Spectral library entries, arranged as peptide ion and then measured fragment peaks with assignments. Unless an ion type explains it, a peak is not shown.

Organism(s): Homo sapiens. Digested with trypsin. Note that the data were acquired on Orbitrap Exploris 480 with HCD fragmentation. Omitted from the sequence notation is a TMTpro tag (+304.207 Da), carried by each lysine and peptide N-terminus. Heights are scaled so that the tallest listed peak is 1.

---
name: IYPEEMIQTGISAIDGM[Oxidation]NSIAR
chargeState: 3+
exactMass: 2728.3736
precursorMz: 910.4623
peak_list:
  581.362: 1.00  # b2
  936.500: 0.76  # b5
  1067.539: 0.58  # b6
  700.374: 0.46  # y7-CH4SO
  418.299: 0.44  # b1
  1086.554: 0.35  # y11-CH4SO
  807.456: 0.26  # b4
  356.145: 0.24  # int. PEE
  815.400: 0.22  # y8-CH4SO
  175.119: 0.20  # y1
  928.484: 0.19  # y9-CH4SO
  305.214: 0.16  # tag ion
  212.103: 0.16  # int. QT-H2O
  1180.627: 0.15  # b7
  999.525: 0.14  # y10-CH4SO
  227.103: 0.14  # int. PE
  764.371: 0.13  # y7
  390.303: 0.13  # a1
  1256.659: 0.13  # y13-CH4SO
  1150.554: 0.12  # y11
  879.399: 0.11  # y8
  1357.710: 0.11  # y14-CH4SO
  242.150: 0.09  # int. IQ
  199.108: 0.08  # int. PE-CO
  992.483: 0.07  # y9
  1063.521: 0.07  # y10
  1039.546: 0.07  # a6
  246.156: 0.07  # y2
  230.114: 0.06  # int. QT
  359.240: 0.06  # y3
Probability: 0.99

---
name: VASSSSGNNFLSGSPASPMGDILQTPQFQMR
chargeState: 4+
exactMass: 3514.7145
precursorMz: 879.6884
peak_list:
  806.397: 1.00  # y6
  401.149: 0.67  # int. PMGD
  120.081: 0.67  # imm. F
  907.446: 0.53  # y7
  1035.503: 0.50  # y8
  404.283: 0.43  # b1
  475.320: 0.42  # b2
  1148.588: 0.40  # y9
  649.384: 0.35  # b4
  562.352: 0.35  # b3
  736.417: 0.34  # b5
  175.119: 0.32  # y1
  256.129: 0.29  # int. SPA
  1108.556: 0.29  # b9
  169.097: 0.26  # int. PA
  994.512: 0.26  # b8
  226.119: 0.20  # int. PQ
  1661.817: 0.19  # y14
  631.374: 0.18  # b4-H2O
  823.449: 0.18  # b6
  238.119: 0.16  # int. SPA-H2O
  718.405: 0.16  # b5-H2O
  201.106: 0.15  # int. PM-CO
  1018.486: 0.15  # y8-NH3
  305.215: 0.14  # tag ion
  581.285: 0.14  # y4
  229.101: 0.13  # int. PM
  185.092: 0.13  # int. SP
  1261.673: 0.12  # y10
  514.234: 0.12  # int. PMGDI
  1017.491: 0.12  # y8-H2O
Probability: 0.99